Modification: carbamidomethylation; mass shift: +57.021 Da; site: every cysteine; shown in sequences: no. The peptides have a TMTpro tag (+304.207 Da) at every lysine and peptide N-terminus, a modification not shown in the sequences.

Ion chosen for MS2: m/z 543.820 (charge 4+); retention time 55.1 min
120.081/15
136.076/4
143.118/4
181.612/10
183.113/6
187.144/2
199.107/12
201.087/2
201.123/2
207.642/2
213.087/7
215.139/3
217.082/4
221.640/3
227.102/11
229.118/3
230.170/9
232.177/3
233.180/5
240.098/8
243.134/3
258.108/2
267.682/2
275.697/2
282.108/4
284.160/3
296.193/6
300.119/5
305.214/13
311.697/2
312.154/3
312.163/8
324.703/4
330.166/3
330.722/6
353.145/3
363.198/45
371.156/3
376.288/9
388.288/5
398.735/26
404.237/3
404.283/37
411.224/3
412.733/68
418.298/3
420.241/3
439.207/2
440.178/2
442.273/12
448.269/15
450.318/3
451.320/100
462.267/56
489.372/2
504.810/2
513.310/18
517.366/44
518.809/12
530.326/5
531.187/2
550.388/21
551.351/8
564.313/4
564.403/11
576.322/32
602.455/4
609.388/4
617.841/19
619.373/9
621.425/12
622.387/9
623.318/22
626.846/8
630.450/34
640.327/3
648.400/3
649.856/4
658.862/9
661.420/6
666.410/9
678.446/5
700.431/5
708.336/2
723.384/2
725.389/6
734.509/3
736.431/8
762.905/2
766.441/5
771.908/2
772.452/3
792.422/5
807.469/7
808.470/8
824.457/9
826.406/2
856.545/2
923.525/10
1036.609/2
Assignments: 451.320 -> y1 | 550.388 -> y2 | 275.697 -> y2^2 | 678.446 -> y3 | 442.273 -> b1 | 221.640 -> b1^2 | 513.310 -> b2 | 725.389 -> b4 | 363.198 -> b4^2 | 824.457 -> b5 | 412.733 -> b5^2 | 923.525 -> b6 | 462.267 -> b6^2 | 1036.609 -> b7 | 518.809 -> b7^2 | 576.322 -> b8^2 | 626.846 -> b9^2 | 661.420 -> y3-NH3 | 617.841 -> b9-H2O^2 | 187.144 -> internal TL-CO | 201.123 -> internal LD-CO | 213.087 -> internal PD | 215.139 -> internal TL | 217.082 -> internal DT | 229.118 -> internal LD | 240.098 -> internal EQ-H2O | 243.134 -> internal LE | 258.108 -> internal EQ | 312.154 -> internal PDV | 330.166 -> internal LDT | 411.224 -> internal PDVV | 305.214 -> tag ion
Best match: HAPDVVLDTLEQVK - 0.99
Modified residues: only the fixed ones
Elemental formula: C85[13C]14H164N20[15N]4O29
Matched intensity: 50%
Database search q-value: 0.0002
Protein's organism: Homo sapiens
Observed mass: 2171.251 Da

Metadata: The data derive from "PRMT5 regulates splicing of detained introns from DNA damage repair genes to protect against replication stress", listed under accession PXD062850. The sample derives from Homo sapiens. Sample conditions: material: Merkel cell carcinoma cells. Protease for the digest: trypsin. How were the spectra acquired? On Orbitrap Eclipse, using HCD.